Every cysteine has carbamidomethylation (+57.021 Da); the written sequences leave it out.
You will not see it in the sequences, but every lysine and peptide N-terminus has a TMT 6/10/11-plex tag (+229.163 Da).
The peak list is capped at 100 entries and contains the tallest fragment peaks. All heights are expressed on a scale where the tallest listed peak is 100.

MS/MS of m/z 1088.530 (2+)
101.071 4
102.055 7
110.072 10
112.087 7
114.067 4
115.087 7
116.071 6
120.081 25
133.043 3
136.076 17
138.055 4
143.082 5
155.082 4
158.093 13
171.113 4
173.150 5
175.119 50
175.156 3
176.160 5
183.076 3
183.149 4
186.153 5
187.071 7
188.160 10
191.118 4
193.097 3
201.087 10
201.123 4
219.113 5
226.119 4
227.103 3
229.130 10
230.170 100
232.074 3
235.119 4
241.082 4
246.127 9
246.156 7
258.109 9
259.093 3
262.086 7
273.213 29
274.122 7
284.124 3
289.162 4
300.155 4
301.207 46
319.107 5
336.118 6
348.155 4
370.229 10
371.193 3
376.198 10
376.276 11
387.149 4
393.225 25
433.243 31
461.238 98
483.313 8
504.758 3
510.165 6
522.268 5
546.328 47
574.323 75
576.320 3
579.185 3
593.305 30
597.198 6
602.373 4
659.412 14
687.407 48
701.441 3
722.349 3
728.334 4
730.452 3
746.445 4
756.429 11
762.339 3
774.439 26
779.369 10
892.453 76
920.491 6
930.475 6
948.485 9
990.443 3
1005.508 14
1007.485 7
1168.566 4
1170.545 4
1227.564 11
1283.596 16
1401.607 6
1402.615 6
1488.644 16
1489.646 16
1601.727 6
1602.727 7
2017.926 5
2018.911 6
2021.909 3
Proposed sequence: ACLISM[+15.9949]GYDLGEVEFAR [probable, 90%]
Modifications: oxidation on M6; Calculated mass: 2175.0543 Da; Bonds covered: 10 of 16; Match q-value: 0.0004; Source protein: Alpha-actinin-3 (Actn3, O88990); Protein's organism: Mus musculus; Stretches of unproven order: M6-D9, L10-V13
Ion assignments: 102.055 is imm. E | 112.087 is imm. R-NH3 | 120.081 is imm. F | 133.043 is imm. C(cam) | 136.076 is imm. Y | 158.093 is y1-NH3 | 171.113 is internal LG | 175.119 is y1 | 187.071 is internal GE | 191.118 is internal FA-CO | 201.123 is internal IS | 219.113 is internal FA | 229.130 is y2-NH3 | 230.170 is cleaved tag | 246.127 is internal CL-CO | 246.156 is y2 | 273.213 is a1 | 274.122 is internal CL | 300.155 is internal LGE | 301.207 is b1 | 336.118 is internal GYD | 348.155 is internal EFA | 376.198 is y3-NH3 | 393.225 is y3 | 433.243 is a2 | 461.238 is b2 | 522.268 is y4 | 546.328 is a3 | 574.323 is b3 | 659.412 is a4 | 687.407 is b4 | 746.445 is a5 | 756.429 is b5-H2O | 774.439 is b5 | 920.491 is y8

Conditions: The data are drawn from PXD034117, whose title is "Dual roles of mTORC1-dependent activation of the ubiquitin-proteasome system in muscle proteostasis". Sample: Mus musculus. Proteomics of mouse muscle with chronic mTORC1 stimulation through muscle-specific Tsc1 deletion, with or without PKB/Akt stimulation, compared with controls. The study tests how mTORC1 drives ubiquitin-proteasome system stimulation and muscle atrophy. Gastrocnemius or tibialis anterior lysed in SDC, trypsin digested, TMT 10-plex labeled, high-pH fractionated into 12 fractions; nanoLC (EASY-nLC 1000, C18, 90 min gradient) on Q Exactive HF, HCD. The sample: material: skeletal muscle. Digestion enzyme: trypsin. Instrument | Q Exactive HF.